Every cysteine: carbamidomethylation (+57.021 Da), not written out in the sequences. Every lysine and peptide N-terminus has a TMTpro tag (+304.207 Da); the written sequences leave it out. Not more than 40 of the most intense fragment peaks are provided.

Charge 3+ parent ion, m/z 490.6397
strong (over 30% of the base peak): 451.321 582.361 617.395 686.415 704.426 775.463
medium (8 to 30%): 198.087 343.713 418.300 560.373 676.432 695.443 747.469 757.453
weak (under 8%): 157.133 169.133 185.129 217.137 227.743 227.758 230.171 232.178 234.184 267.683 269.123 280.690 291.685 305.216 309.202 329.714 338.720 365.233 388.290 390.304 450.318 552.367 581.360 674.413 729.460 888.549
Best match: LAAGSAIMK
Match confidence: very strong, 99%
Could also be: nothing close
Modifications: only the fixed ones | Molecular formula: C53[13C]14H118N12[15N]4O17S | Precursor error: +2.7 ppm | Intensity explained: 85% | Backbone bonds with an ion: 7 of 8 | Protein match: Sister chromatid cohesion protein PDS5 homolog A (PDS5A, Q29RF7) | Position in protein: 890-898 | Observed mass: 1468.897 Da | Order taken from the database: none
Marked peaks: 451.321 y1; 582.361 y2; 291.685 y2++; 695.443 y3; 418.300 b1; 560.373 b3; 617.395 b4; 704.426 b5; 775.463 b6; 888.549 b7; 686.415 b5-H2O; 757.453 b6-H2O; 390.304 a1; 676.432 a5; 747.469 a6; 157.133 int AI-CO; 185.129 int AI; 305.216 tag ion

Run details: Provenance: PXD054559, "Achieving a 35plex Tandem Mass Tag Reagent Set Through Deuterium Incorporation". In terms of species, the sample is from Homo sapiens. Enzyme used for proteolysis: trypsin. Fragmentation method: HCD.